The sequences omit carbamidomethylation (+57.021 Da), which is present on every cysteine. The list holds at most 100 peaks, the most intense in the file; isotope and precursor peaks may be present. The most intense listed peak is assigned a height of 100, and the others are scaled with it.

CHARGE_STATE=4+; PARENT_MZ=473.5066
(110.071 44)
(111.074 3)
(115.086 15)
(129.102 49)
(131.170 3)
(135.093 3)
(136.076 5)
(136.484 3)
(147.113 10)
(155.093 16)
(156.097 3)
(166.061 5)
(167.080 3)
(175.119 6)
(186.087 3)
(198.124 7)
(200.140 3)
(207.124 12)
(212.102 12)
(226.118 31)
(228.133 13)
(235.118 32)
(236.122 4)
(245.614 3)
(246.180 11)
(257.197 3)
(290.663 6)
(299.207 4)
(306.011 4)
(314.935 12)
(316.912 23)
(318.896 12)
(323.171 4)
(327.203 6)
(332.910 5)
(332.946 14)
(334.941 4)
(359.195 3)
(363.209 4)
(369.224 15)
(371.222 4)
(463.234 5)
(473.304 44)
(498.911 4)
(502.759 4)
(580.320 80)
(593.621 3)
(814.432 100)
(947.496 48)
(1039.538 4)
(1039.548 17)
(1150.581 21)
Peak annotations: y1+ +R 175.119; y3+ +PP 369.224; y5+ +PN 580.320; y5++ 290.663; y6++ +H 359.195; y7+ +P 814.432; y9+ +PQ 1039.548; b2+ +KK 257.197; b2++ 129.102; y8-NH3++ 463.234; y10-NH3+ 1150.581; int NA 186.087; int QP-CO 198.124; int PH-CO 207.124; int PN 212.102; int QP 226.118; int PH 235.118; int PQP 323.171; imm(H) 110.071; imm(H) M+1 111.074; int PH M+1 236.122
Proposed sequence: KKPNANAQPQPHPNPPR, probability 90%
Mods: none
Error: +0.0 ppm
Backbone bonds with an ion: 7 of 16
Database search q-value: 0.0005
Protein: Protein CASC3 (LOC118277188, A0A9R0DSL3)
Taxon: Spodoptera frugiperda
Precursor neutral mass: 1889.997 Da
Stretches of unproven order: P3-Q8, P9-Q10, P13-N14

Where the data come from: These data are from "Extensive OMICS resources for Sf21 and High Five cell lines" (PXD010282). Species listed for the study: Spodoptera frugiperda and Trichoplusia ni. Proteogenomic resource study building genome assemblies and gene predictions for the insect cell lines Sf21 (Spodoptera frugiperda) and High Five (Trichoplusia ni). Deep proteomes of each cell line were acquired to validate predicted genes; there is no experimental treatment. Sample conditions: strain: Sf21; material: cells; extract: tryptic peptides, high pH reversed-phase prefractionated; method: MaxQuant Andromeda peak list, HCD FTMS. Enzymatic digestion was performed using trypsin. Processing: isotope clusters collapsed and converted to charge 1; other peaks left as measured.